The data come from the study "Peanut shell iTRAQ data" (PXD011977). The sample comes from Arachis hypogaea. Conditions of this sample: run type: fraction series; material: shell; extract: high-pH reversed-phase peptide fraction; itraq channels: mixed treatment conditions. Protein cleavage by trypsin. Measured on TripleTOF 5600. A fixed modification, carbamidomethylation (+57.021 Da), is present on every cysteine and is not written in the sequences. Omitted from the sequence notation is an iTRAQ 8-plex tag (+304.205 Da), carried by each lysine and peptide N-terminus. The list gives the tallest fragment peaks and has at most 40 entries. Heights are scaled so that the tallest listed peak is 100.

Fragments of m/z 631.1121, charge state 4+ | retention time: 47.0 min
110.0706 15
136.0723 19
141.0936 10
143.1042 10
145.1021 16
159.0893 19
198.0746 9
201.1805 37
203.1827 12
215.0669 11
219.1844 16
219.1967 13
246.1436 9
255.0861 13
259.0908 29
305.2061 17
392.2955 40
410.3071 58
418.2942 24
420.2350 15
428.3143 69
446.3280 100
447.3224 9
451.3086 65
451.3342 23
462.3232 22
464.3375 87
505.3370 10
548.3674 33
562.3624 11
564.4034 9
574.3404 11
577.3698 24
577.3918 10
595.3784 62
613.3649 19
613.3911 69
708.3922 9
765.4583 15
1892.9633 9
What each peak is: y(2) at 548.3674, b(1) at 420.2350, a(2) at 505.3370, immonium H at 110.0706
Proposed peptide: DIYQMLLSHNVELIPK
Assignment confidence: 0.50